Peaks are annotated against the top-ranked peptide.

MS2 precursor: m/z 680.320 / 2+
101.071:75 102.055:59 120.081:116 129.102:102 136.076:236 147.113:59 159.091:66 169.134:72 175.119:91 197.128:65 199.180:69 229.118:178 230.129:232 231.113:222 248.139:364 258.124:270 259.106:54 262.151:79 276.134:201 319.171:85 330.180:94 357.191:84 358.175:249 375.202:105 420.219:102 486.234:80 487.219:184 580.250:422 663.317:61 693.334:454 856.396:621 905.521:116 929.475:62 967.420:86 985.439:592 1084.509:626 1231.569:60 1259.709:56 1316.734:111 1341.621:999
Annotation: y1 +R at 175.119 | y2 +S at 262.151 | y3 +G at 319.171 | y4 +T at 420.219 | y5 +C[Carbamidomethyl] at 580.250 | y6 +L at 693.334 | y7 +Y at 856.396 | y8 +E at 985.439 | y9 +V at 1084.509 | y10 +F at 1231.569 | b2 +QF at 276.134 | b3 +V at 375.202 | y8-H2O at 967.420 | b2-H2O at 258.124 | b2-NH3 at 259.106 | b3-H2O at 357.191 | b3-NH3 at 358.175 | b4-H2O at 486.234 | b4-NH3 at 487.219 | a1 at 101.071 | a2 at 248.139 | internal-VE at 229.118 | Imm-E at 102.055 | Imm-F at 120.081 | Imm-Y at 136.076
Putative peptide: QFVEYLC[Carbamidomethyl]TGSR, secure, 99%
Modified residues: carbamidomethylation on C7
Elemental formula: C59H90N16O19S
Matched intensity: 70%
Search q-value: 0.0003
Stretches of unproven order: none

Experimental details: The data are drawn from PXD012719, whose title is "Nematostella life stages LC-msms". In terms of species, the sample is from Nematostella vectensis. Enzymatic digestion was performed using trypsin. MS/MS acquired on Q Exactive. Charge deconvolution was applied to those fragments whose charge was readable.